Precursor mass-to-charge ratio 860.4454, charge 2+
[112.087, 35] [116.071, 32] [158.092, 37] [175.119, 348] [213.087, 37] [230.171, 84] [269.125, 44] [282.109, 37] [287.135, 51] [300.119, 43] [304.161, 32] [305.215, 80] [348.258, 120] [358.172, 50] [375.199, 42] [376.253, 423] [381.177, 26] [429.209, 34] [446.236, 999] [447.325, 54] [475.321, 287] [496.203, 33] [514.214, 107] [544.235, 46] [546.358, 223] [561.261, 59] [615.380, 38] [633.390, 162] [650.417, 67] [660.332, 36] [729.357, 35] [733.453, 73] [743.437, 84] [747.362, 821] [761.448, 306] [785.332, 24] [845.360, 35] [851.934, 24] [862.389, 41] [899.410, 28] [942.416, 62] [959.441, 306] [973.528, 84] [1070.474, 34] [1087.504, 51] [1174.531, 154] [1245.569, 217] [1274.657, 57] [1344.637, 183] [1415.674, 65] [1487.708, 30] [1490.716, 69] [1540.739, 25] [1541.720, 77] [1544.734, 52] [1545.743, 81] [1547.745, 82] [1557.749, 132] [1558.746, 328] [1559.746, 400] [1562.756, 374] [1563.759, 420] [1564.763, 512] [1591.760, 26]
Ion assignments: immonium R-NH3 at 112.09 | y_1-NH3 at 158.09 | y_1 at 175.12 | internal-PD at 213.09 | internal-PDS-H2O at 282.11 | y_2-NH3 at 287.14 | internal-PDS at 300.12 | y_2 at 304.16 | whole tag at 305.22 | a_1 at 348.26 | y_3-NH3 at 358.17 | y_3 at 375.20 | b_1 at 376.25 | y_4-NH3 at 429.21 | y_4 at 446.24 | a_2 at 447.33 | b_2 at 475.32 | internal-PDSVD at 514.21 | y_5-NH3 at 544.24 | b_3 at 546.36 | y_5 at 561.26 | b_4-H2O at 615.38 | b_4 at 633.39 | y_6 at 660.33 | y_7-H2O at 729.36 | a_5 at 733.45 | b_5-H2O at 743.44 | y_7 at 747.36 | b_5 at 761.45 | y_8-NH3 at 845.36 | precursor-NH3 2+ at 851.93 | y_8 at 862.39 | y_9-NH3 at 942.42 | y_9 at 959.44 | b_7 at 973.53 | y_10-NH3 at 1070.47 | y_10 at 1087.50 | y_11 at 1174.53 | y_12 at 1245.57 | b_10 at 1274.66 | y_13 at 1344.64
Suggested sequence: [+304.2071]-AVASQPDSVDAAER
How sure: firm, 99%
Mods: a TMTpro tag on the N-terminus
Chemical formula: C65[13C]7H119N19[15N]2O27
Calculated monoisotopic mass: 1718.8760 Da
Precursor error: +0.2 ppm
Matched intensity: 66%
Organism: Homo sapiens
Observed mass: 1718.876 Da
Order not fixed by the main ion series: none

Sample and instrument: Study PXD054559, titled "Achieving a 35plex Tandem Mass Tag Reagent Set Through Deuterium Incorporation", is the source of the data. Species: Homo sapiens. Proteolysis was carried out with trypsin. Fragmented using HCD.